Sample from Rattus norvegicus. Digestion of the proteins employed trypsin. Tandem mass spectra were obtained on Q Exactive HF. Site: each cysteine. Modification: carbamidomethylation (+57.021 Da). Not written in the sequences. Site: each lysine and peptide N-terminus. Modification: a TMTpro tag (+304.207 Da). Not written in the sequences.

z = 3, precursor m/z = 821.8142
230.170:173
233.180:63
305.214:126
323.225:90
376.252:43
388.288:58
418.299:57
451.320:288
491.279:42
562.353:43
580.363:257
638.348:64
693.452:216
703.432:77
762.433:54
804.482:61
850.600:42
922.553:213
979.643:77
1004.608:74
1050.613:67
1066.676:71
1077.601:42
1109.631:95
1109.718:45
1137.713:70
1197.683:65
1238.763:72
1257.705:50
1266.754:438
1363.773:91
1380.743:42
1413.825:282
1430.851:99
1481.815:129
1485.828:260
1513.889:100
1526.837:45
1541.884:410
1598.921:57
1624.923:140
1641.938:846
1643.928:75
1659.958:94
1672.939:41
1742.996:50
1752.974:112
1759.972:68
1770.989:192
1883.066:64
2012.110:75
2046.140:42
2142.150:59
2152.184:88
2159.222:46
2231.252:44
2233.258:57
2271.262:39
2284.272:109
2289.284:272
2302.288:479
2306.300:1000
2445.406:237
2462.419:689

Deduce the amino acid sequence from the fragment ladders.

The precursor ion (m/z 821.8142, charge 3+) has a neutral mass of 2462.421 Da.

y series, read from the C-terminus, beginning at water plus a proton (19.018):
y1 451.320: +432.302 = K(+304.21)
y2 580.363: +129.043 = E
y3 693.452: +113.089 = L/I
y5 922.553: +229.101 = possibly Q + T (order not shown)
y6 1050.613: +128.060 = Q
y7 1197.683: +147.070 = F
y? 2046.140: +848.457 = a stretch that the mass alone does not identify
Beyond the last y ion, up to the whole peptide (MH+): 417.29 = L/I with the terminal +304.21

Reading the b ions from the N-terminus, with a proton (1.007) as the start:
b1 418.299: +417.292 = L/I with the terminal +304.21
b2 850.600: +432.301 = K(+304.21)
b3 979.643: +129.043 = E
b4 1066.676: +87.033 = S
b5 1137.713: +71.037 = A
b6 1266.754: +129.041 = E
b7 1413.825: +147.071 = F
b8 1541.884: +128.059 = Q
b10 1770.989: +229.105 = possibly Q + T (order not shown)
Whole peptide (MH+, less water) minus the last b ion: 674.43 = a stretch that the mass alone does not identify

Partial sequence: LKESAEFQ[gap 229.105]LEK. Leu and Ile weigh the same, so both are written L.

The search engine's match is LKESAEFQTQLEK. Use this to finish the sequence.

TQ weighs 229.106, for the gap of 229.105.
Calculated mass 2462.420 Da; observed 2462.421 Da.

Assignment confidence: 0.99
Explained peaks: y1 451.32, y2 580.36, y3 693.45, y5 922.55, y6 1050.61, y7 1197.68, y12 2046.14, b1 418.30, b2 850.60, b3 979.64, b4 1066.68, b5 1137.71, b6 1266.75, b7 1413.83, b8 1541.88, b10 1770.99, y2-H2O 562.35, y4-NH3 804.48, y9-NH3 1380.74, b8-H2O++ 762.43, b9-H2O 1624.92, b10-H2O 1752.97, a5 1109.72, a6 1238.76, a8 1513.89, a10 1743.00, tag ion 305.21